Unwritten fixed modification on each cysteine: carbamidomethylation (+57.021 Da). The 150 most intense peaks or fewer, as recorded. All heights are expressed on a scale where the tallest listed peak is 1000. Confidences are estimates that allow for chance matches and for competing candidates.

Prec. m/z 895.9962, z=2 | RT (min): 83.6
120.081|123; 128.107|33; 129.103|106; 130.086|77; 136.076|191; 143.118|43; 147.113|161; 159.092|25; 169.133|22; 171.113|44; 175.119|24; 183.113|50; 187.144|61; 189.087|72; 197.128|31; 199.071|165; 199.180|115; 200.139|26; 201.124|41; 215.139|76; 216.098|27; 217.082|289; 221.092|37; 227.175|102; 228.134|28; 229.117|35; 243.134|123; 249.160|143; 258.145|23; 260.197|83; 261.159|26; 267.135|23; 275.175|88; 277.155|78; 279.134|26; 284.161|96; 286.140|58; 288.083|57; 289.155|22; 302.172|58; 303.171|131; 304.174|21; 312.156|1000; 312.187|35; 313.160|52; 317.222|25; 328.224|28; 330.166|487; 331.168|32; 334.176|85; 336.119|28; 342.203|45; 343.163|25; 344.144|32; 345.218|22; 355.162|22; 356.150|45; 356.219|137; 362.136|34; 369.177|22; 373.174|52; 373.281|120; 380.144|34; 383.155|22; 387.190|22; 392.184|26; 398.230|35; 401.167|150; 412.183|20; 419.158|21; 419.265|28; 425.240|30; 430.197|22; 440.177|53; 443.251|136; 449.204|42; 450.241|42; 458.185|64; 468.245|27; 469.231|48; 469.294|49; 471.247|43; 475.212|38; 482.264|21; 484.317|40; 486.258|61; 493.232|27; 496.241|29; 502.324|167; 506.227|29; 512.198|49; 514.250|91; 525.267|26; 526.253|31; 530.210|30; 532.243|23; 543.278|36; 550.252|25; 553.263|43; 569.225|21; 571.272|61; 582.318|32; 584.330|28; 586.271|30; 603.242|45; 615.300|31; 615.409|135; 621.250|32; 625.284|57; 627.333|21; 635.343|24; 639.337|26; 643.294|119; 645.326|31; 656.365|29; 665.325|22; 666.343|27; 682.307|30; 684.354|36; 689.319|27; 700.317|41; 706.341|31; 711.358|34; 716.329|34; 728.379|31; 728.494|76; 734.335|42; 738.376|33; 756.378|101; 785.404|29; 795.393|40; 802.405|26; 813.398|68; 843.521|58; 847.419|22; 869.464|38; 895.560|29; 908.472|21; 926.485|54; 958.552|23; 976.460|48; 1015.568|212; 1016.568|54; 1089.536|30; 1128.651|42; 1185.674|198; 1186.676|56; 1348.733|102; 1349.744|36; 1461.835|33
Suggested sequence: DTILYGIGDDILELIK (0.99)
Mods: none; Formula: C82H135N17O27; Precursor error: +3.6 ppm; Explained intensity: 62%; Backbone bonds with an ion: 14 of 15; Source protein: PBS lyase HEAT-like repeat domain protein (TDE_0437, Q73QK6); Protein positions: 62-77; Taxon: Treponema denticola; Observed mass: 1789.978 Da; Order taken from the database: D1-T2
Ion assignments: 129.103 (y1-H2O), 130.086 (y1-NH3), 136.076 (imm. Y), 143.118 (internal GI-CO), 147.113 (y1), 171.113 (internal GI), 187.144 (internal TI-CO), 189.087 (a2), 197.128 (internal TI-H2O), 199.071 (b2-H2O), 199.180 (internal IL-CO), 201.124 (internal DI-CO), 215.139 (internal TI), 217.082 (b2), 221.092 (internal YG), 227.175 (internal IL), 228.134 (internal GIG), 229.117 (internal DI), 243.134 (internal LE), 249.160 (internal LY-CO), 260.197 (y2), 277.155 (internal LY), 286.140 (internal IGD), 288.083 (internal GDD), 302.172 (a3), 312.156 (b3-H2O), 313.160 (b3-H2O M+1), 328.224 (internal TIL), 330.166 (b3), 331.168 (b3 M+1), 334.176 (internal LYG), 342.203 (internal DIL), 343.163 (internal GIGD), 344.144 (internal DDI), 356.219 (internal ILE), 373.281 (y3), 401.167 (internal IGDD), 425.240 (b4-H2O), 443.251 (b4), 471.247 (internal DILE), 484.317 (y4-H2O), 502.324 (y4), 584.330 (y11-H2O^2), 615.409 (y5), 645.326 (b6-H2O), 728.494 (y6), 843.521 (y7), 958.552 (y8), 1015.568 (y9), 1016.568 (y9 M+1), 1128.651 (y10), 1185.674 (y11), 1186.676 (y11 M+1), 1348.733 (y12), 1349.744 (y12 M+1)

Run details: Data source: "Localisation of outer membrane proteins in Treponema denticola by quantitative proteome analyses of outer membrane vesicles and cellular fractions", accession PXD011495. Sample from Treponema denticola ATCC 35405. Experimental condition: strain: ATCC 35405. The proteins had been digested by trypsin. The instrument was Q Exactive, and the fragmentation method was HCD.